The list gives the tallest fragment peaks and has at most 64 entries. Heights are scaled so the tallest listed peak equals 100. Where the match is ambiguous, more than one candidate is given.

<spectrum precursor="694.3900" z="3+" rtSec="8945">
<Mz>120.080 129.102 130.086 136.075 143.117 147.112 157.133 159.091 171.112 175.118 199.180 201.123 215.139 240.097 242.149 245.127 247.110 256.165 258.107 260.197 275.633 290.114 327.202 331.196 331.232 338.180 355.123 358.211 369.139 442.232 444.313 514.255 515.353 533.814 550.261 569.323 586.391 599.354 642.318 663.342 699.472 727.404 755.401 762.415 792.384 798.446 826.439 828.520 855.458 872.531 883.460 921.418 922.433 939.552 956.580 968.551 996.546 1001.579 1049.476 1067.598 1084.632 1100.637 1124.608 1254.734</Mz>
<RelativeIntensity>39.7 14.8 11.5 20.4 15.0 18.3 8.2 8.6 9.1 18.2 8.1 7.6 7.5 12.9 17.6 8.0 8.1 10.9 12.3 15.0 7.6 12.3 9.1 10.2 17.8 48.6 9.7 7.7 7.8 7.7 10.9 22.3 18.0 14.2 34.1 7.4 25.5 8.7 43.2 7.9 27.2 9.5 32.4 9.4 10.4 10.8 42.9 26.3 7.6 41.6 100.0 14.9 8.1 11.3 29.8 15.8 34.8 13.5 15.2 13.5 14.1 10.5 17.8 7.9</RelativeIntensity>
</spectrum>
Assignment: RLEDQLAGLQQELAALALK selected as M+1
ID confidence: fairly high, 90%
PTMs: none | Chemical formula: C91H158N26O29 | Monoisotopic mass: 2079.1688 Da | Matched intensity: 63% | Bonds covered: 15 of 18 | Protein match: SUN domain-containing protein 2 (SUN2, Q9UH99) | Residues: 413-431 | Residues whose order the peaks leave open: R1-D4
Explained peaks:
- 147.11: y1
- 260.20: y2
- 331.23: y3
- 444.31: y4
- 515.35: y5
- 586.39: y6
- 699.47: y7
- 828.52: y8
- 956.58: y9
- 1084.63: y10
- 599.35: y11^2+
- 1254.73: y12
- 514.26: b4
- 642.32: b5
- 755.40: b6
- 826.44: b7
- 883.46: b8
- 442.23: b8^2+
- 996.55: b9
- 1124.61: b10
- 129.10: y1-H2O
- 130.09: y1-NH3
- 939.55: y9-NH3
- 1067.60: y10-NH3
- 533.81: y10-H2O^2+
- 727.40: a6
- 798.45: a7
- 968.55: a9
- 143.12: internal-GL-CO
- 171.11: internal-GL
- 240.10: internal-QE-H2O
- 242.15: internal-QL
- 256.17: internal-LAA
- 258.11: internal-QE
- 327.20: internal-AALA

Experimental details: Sample origin: Homo sapiens. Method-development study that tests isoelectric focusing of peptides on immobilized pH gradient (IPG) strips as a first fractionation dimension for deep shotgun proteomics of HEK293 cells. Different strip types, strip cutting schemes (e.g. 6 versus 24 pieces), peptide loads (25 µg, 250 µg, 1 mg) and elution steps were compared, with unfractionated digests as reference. Sample details: run type: fraction series; strain: HEK293; material: cells; dose: 1 mg peptide; fraction: 02. Enzyme used for proteolysis: trypsin. Fragmentation was done with HCD.